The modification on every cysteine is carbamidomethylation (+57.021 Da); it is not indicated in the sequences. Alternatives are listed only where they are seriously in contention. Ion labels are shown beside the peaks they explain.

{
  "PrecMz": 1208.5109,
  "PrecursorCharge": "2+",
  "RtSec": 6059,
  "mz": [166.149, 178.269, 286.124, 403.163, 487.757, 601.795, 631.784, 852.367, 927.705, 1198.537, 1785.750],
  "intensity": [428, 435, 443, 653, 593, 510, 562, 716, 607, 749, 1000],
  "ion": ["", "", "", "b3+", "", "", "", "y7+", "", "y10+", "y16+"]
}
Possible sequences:
1. ECLPMPSMNSAAQFCNICSAK 60%
Neutral mass: 2415.007 Da

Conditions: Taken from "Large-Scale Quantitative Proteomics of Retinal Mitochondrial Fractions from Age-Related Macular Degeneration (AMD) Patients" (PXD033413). This sample is of Homo sapiens origin. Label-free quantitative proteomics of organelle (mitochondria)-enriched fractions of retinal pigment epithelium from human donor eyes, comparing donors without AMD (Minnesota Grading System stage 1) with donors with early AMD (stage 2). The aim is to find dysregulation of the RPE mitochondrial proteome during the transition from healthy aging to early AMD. Recorded for this sample: material: retinal pigment epithelium, organelle-enriched fraction; clinical group: no AMD (Minnesota Grading System stage 1). The proteins were cleaved with trypsin. Mass spectrometer: Orbitrap Fusion Lumos.